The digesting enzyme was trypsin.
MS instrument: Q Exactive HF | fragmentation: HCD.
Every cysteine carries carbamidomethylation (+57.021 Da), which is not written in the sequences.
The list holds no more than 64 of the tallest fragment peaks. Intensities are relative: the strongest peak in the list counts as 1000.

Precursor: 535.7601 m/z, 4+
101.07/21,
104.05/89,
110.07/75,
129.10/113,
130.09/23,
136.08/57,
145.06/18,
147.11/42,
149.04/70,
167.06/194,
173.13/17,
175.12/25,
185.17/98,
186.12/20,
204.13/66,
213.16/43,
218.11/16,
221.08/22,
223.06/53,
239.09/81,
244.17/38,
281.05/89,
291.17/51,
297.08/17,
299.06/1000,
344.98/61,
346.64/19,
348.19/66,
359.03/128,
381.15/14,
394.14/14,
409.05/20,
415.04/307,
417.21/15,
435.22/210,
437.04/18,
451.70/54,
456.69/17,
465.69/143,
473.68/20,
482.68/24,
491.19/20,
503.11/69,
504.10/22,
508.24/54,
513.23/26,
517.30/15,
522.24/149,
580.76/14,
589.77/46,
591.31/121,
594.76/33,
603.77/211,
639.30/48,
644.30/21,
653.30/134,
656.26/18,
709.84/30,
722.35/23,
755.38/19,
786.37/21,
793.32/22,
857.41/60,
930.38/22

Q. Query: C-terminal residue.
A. Lysine, K.

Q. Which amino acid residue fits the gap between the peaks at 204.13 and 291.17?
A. The difference is 87.04, which corresponds to serine (S), residue mass 87.03.

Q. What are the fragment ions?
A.
* 147.11 = y1 +K
* 204.13 = y2 +G
* 291.17 = y3 +S
* 348.19 = y4 +G
* 435.22 = y5 +S
* 218.11 = y5++
* 591.31 = y7 +GV
* 722.35 = y8 +M
* 656.26 = b6
* 793.32 = b7 +H
* 930.38 = b8 +H
* 465.69 = b8++
* 522.24 = b9++ +I
* 603.77 = b10++ +Y
* 653.30 = b11++ +V
* 709.84 = b12++ +L
* 129.10 = y1-H2O
* 130.09 = y1-NH3
* 186.12 = y2-H2O
* 417.21 = y5-H2O
* 456.69 = b8-H2O++
* 513.23 = b9-H2O++
* 594.76 = b10-H2O++
* 644.30 = b11-H2O++
* 104.05 = immonium M
* 110.07 = immonium H
* 136.08 = immonium Y

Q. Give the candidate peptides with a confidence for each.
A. STTNHDHHIYVLMGVSGSGK, confident, 99%

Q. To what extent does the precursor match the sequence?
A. -2.5 ppm, based on a calculated m/z of 535.7615.

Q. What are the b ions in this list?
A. b6, b7, b8, b9, b10, b11 and b12.

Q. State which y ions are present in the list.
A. y1, y2, y3, y4, y5, y7 and y8.